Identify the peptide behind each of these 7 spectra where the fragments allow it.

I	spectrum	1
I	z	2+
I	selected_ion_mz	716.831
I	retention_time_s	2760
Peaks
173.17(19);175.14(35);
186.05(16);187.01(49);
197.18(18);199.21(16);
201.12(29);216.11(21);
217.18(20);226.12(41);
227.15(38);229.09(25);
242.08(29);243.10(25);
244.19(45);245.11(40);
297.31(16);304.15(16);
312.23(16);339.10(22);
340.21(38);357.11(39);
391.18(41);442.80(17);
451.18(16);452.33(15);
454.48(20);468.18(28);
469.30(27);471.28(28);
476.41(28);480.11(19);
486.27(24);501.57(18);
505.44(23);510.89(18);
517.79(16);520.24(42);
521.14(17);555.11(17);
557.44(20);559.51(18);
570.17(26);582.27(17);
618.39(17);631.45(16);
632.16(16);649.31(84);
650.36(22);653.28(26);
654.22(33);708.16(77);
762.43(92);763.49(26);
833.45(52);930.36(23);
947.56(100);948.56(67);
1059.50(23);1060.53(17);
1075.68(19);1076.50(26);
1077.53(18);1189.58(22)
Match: QDLQ[Deamidated]NALEESER
Posterior probability: 85%
Close rivals: QDLQN[Deamidated]ALEESER (15%)
Localization is not certain.
Formula: C57H93N17O26 | Theoretical neutral mass: 1431.6478 Da | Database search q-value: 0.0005 | Protein match: Ankycorbin (RAI14, Q9P0K7)
What each peak is for the first candidate: 947.56 [y8] | 762.43 [y6] | 649.31 [y5] | 708.16 [p-18^2] | 948.56 [y8 isotope] | 833.45 [y7] | 244.19 [b2] | 520.24 [y4] | 391.18 [y3] | 226.12 [b2-18] | 357.11 [b3] | 340.21 [b3-17] | 175.14 [y1] | 468.18 [b4-18] | 1076.50 [y9] | 763.49 [y6 isotope] | 653.28 [b6-18] | 486.27 [b4] | 1059.50 [y9-17] | 1189.58 [y10] | 339.10 [b3-18] | 650.36 [y5 isotope] | 216.11 [a2] | 1077.53 [y9 isotope] | 521.14 [y4 isotope] | 1060.53 [y9-17 isotope] | 582.27 [b5-18] | 304.15 [y2]

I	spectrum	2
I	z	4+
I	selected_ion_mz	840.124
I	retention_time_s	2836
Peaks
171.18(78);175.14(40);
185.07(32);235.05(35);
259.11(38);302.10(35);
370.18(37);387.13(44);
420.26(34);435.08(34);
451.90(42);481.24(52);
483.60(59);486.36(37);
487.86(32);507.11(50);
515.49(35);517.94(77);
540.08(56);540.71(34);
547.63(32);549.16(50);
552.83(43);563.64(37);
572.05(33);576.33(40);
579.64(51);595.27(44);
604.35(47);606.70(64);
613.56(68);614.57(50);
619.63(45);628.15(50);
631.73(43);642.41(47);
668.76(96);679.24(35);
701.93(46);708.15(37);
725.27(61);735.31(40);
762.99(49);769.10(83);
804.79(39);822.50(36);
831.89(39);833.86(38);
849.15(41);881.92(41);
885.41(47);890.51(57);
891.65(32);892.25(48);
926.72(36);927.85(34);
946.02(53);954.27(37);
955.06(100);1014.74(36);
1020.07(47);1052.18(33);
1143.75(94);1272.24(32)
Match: VIREEEEEEASFENESIEEPEERDGYGR at M+1
Posterior probability: 99%
Formula: C139H210N38O59 | Theoretical neutral mass: 3355.4600 Da | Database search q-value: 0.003 | Protein match: Paraneoplastic antigen Ma2 (PNMA2, Q9UL42)
What each peak is: 955.06 [y16^2] | 890.51 [y15^2] | 885.41 [b7] | 175.14 [y1] | 833.86 [y14^2] | 185.07 [a2 or b3^2]

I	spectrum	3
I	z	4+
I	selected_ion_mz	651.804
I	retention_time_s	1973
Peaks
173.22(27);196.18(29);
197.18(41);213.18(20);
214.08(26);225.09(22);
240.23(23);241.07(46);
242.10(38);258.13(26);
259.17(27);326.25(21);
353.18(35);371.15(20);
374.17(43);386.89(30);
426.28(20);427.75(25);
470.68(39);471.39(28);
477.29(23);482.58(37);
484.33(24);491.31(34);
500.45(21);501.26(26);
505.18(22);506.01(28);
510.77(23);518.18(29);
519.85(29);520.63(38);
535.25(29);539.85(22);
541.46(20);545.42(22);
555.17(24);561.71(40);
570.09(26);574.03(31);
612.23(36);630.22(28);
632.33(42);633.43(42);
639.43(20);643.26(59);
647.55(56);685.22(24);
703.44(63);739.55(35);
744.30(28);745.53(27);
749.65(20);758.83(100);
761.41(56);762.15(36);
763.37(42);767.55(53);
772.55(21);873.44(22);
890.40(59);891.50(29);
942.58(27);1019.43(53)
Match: QLEEEKNSLQEQ[Deamidated]QEEEEEARK
Posterior probability: 70%
Close rivals: QLEEEKNSLQEQQ[Deamidated]EEEEEARK (15%); QLEEEKNSLQ[Deamidated]EQQEEEEEARK (5%)
Localization is not certain.
Protein match: Myosin-10 (MYH10, P35580)
What each peak is for the first candidate: 703.44 [y11^2] | 890.40 [y7] | 761.41 [y6] | 647.55 [p-18^4] | 767.55 [y12^2] | 1019.43 [y8] | 374.17 [y3] | 632.33 [y5] | 612.23 [b5-17] | 353.18 [b3-18] | 891.50 [y7 isotope] | 744.30 [y6-17] | 214.08 [a2] | 225.09 [b2-17] | 371.15 [b3]

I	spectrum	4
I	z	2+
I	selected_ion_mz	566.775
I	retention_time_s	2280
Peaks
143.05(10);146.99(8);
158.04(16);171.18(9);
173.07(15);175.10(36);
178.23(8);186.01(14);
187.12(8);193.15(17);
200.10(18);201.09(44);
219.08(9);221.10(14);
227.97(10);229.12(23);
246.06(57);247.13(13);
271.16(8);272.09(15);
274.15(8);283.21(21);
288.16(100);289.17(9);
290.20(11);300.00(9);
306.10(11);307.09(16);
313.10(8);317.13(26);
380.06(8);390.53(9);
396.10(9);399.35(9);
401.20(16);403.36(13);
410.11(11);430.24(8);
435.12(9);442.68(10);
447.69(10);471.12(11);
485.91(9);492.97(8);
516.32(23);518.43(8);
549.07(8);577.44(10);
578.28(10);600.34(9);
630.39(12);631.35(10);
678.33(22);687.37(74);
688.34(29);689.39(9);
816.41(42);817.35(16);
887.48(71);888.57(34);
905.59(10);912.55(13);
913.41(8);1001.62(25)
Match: MNAQ[Deamidated]GNLDLR
Posterior probability: 85%
Close rivals: MNAQGN[Deamidated]LDLR (10%)
Localization is not certain.
Formula: C45H77N15O17S | Theoretical neutral mass: 1131.5343 Da | Protein match: Supervillin (SVIL, O95425)
What each peak is for the first candidate: 288.16 [y2] | 687.37 [y6] | 887.48 [y8] | 246.06 [b2] | 816.41 [y7] | 175.10 [y1] | 888.57 [y8 isotope] | 688.34 [y6 isotope] | 317.13 [b3] | 1001.62 [y9] | 516.32 [y4] | 229.12 [b2-17] | 158.04 [y1-17] | 817.35 [y7 isotope] | 403.36 [y3] | 630.39 [y5] | 227.97 [b2-18] | 300.00 [b3-17] | 271.16 [y2-17]

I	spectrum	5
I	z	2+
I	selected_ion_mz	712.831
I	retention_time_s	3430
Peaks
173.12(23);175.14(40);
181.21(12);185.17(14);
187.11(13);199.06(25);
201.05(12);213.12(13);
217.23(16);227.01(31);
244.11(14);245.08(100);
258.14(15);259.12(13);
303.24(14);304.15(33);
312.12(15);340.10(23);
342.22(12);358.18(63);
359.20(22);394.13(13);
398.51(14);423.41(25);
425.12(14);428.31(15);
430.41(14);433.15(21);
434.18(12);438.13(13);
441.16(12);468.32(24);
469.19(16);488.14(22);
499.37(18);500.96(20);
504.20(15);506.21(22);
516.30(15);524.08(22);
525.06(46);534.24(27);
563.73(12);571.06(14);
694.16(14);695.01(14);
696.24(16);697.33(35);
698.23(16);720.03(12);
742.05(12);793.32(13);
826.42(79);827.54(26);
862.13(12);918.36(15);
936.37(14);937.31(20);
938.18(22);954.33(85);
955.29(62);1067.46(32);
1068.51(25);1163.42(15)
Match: EDLLQEYTEQ[Deamidated]R
Posterior probability: 98%
Formula: C60H93N15O25 | Theoretical neutral mass: 1423.6467 Da | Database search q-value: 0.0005 | Protein match: Supervillin (SVIL, O95425)
What each peak is: 245.08 [b2] | 954.33 [y7] | 826.42 [y6] | 358.18 [b3] | 955.29 [y7 isotope] | 175.14 [y1] | 697.33 [y5] | 304.15 [y2] | 1067.46 [y8] | 227.01 [b2-18] | 534.24 [y4] | 827.54 [y6 isotope] | 1068.51 [y8 isotope] | 359.20 [b3 isotope] | 433.15 [y3] | 698.23 [y5 isotope] | 936.37 [y7-18]

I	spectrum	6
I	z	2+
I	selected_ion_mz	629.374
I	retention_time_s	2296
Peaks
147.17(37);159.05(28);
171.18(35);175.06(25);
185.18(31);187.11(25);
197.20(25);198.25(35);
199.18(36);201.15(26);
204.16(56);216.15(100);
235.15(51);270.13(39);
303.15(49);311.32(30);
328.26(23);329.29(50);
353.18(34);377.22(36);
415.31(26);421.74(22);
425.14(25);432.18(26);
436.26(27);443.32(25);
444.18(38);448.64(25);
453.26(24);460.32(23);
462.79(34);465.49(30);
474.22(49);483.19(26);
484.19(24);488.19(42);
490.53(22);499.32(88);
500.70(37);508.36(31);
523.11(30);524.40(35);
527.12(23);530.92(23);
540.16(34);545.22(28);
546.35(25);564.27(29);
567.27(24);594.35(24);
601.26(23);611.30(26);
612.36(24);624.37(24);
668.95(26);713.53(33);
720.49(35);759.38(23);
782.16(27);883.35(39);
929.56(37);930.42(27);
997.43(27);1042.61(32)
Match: SKLN[Deamidated]TITPVVGK
Posterior probability: 95%
Formula: C56H100N14O18 | Theoretical neutral mass: 1256.7340 Da | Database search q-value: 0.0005 | Protein match: Chromodomain-helicase-DNA-binding protein 8 (CHD8, Q9HCK8)
What each peak is: 216.15 [b2] | 499.32 [y5] | 204.16 [y2] | 329.29 [b3] | 303.15 [y3] | 444.18 [b4] | 929.56 [y9] | 147.17 [y1] | 713.53 [y7] | 1042.61 [y10] | 311.32 [b3-18] | 465.49 [y9^2] | 545.22 [b5] | 930.42 [y9 isotope] | 187.11 [y2-17] | 759.38 [b7]

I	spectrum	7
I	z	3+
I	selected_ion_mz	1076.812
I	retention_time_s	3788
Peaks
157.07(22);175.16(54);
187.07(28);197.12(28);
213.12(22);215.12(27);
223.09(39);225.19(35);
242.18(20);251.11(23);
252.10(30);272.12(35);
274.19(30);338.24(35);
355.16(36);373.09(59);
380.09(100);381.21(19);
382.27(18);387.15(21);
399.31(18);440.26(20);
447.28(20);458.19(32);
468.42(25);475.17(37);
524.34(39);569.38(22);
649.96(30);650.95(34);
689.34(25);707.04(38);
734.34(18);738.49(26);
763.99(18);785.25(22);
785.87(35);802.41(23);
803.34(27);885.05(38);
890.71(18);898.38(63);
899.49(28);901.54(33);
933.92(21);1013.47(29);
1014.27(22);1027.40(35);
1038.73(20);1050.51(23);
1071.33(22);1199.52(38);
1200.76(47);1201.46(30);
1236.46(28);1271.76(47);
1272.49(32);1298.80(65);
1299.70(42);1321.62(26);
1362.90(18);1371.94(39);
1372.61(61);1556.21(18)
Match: VGDTITVAAWN[Deamidated]HSASMEEEGEDC[Carbamidomethyl]TLSVYR
Posterior probability: 70%
Close rivals: VGDTITVAAWNHSASMEEEGEDC[Carbamidomethyl]TLSVYR at M+1 (20%)
A deamidated peptide is hard to tell from a heavier isotope of the unmodified one.
Protein match: Leucine zipper protein 1 (LUZP1, Q86V48)
What each peak is for the first candidate: 898.38 [y7] | 373.09 [b4] | 175.16 [y1] | 1271.76 [y22^2] | 1200.76 [y20^2] | 1371.94 [y24^2] | 524.34 [y4] | 1199.52 [y10] | 355.16 [b4-18] | 272.12 [b3] | 338.24 [y2] | 1013.47 [y8] | 187.07 [b4^2] | 899.49 [y7 isotope] | 1236.46 [y21^2] | 1321.62 [y23^2] | 738.49 [y6] | 1050.51 [y18^2] | 569.38 [b6-18] | 157.07 [b2] | 1556.21 [y28-18^2]

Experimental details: The sample was taken from Homo sapiens. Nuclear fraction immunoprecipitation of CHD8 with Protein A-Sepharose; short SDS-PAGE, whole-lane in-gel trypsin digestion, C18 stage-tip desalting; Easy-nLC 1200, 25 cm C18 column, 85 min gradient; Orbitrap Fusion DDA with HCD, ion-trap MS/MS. Sample details: strain: iPSC-derived neural progenitor line GM8330-8; material: nuclear fraction; treatment: CHD8 immunoprecipitation (antibody NB100-60418, C-terminal); extract: co-immunoprecipitate, in-gel trypsin digest. The protein sample was treated with trypsin for digestion. Instrument = Orbitrap Fusion; fragmentation = HCD. Fragment tolerance: 0.5 m/z.